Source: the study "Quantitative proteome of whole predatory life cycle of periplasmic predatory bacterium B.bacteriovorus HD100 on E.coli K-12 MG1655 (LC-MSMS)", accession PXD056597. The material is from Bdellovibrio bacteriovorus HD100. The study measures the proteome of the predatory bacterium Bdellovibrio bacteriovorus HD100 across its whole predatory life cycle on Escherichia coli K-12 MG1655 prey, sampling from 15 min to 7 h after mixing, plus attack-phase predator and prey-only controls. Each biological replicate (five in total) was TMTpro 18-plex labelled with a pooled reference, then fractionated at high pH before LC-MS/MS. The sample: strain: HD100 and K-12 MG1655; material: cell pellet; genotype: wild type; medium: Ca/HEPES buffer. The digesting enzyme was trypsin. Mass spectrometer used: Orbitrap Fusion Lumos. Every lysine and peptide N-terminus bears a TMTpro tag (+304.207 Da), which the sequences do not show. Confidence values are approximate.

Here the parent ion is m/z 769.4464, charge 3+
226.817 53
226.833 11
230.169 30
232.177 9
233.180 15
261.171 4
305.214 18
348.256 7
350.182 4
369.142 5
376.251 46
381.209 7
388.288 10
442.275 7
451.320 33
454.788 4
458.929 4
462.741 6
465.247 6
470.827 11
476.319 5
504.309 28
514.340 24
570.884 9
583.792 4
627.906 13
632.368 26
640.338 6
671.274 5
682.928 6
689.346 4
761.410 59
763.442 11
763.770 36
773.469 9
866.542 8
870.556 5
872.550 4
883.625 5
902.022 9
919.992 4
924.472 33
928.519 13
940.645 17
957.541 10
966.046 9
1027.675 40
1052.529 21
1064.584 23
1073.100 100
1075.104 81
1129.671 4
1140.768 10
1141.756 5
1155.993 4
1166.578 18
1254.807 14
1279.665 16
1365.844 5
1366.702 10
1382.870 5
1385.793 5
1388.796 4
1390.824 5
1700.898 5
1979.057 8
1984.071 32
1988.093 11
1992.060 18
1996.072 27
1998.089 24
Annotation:
ion	m/z
y1	451.320
y2	883.625
y3	940.645
y3 2+	470.827
y4	1027.675
y4 2+	514.340
y5	1140.768
y5 2+	570.884
y6	1254.807
y6 2+	627.906
y7	1382.870
y8 2+	773.469
y10 2+	902.022
y11 2+	966.046
b1	376.251
b2	504.309
b3	632.368
b4	761.410
b5	924.472
b6	1052.529
b7	1166.578
b8	1279.665
b9	1366.702
b11 2+	928.519
y7-NH3	1365.844
y7-H2O 2+	682.928
y11-NH3 2+	957.541
b11-NH3 2+	919.992
a1	348.256
a2	476.319
prec-H2O 3+	763.442
prec-NH3 3+	763.770
intact tag	305.214
Leading candidate: AQQEYQNLSGKK
Estimated confidence: very strong
Also possible: n/a
Modified residues: only the fixed ones; Formula: C83[13C]21H171N21[15N]6O30; Precursor error: -1.7 ppm; Intensity explained: 51%; Source protein: Hydroxymethylbilane synthase (hemC, Q6MHU0); Species: Bdellovibrio bacteriovorus; Precursor neutral mass: 2305.317 Da; Residues whose order the peaks leave open: none